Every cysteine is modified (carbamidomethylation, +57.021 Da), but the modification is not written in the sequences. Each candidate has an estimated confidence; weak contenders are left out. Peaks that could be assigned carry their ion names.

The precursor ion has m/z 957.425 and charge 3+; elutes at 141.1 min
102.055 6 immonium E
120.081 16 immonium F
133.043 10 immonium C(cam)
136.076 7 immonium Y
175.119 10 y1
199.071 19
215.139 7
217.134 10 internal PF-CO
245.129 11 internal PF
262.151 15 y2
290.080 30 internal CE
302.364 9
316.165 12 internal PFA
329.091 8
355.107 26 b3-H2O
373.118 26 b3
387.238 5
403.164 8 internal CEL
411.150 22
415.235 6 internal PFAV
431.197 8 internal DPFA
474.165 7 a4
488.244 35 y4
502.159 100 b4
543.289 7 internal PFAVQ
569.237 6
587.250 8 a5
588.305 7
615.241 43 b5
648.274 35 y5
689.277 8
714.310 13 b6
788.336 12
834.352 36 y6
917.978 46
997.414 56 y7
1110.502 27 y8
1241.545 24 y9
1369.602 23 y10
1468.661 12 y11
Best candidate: (-17.03)-QTCELVEEDPFAVQMIYWCPESR 0.50; else (-17.03)-QTCEIVEEDPFAVQMIYWCPESR 0.50
I/L variants: identical fragment masses.
Neutral mass: 2869.253 Da

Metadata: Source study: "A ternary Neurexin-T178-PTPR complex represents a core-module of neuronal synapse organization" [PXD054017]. Organisms in this study: Mus musculus and Rattus norvegicus. Experimental condition: material: brain membrane fraction; treatment: none (input membranes); method: Q Exactive HF-X, HCD top25. The digesting enzyme was trypsin. Ions fragmented via HCD.